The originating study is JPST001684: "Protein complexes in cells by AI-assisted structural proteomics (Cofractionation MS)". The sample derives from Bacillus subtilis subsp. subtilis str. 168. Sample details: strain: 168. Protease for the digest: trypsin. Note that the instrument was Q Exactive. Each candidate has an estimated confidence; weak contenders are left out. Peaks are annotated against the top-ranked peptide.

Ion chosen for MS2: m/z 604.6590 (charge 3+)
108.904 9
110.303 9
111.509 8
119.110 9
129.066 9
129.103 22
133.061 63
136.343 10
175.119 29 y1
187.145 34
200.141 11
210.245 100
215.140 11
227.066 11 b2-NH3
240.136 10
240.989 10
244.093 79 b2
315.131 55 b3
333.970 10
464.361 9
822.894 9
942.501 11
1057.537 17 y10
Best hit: DQALITLDSSGTGLHKR
Reliability: probable
PTMs: none; Molecular formula: C76H130N24O27; Intensity explained: 35%; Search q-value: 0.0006; Protein: Putative RNA methyltransferase YpsC (ypsC, P50840); Location: 148-164; Precursor neutral mass: 1810.955 Da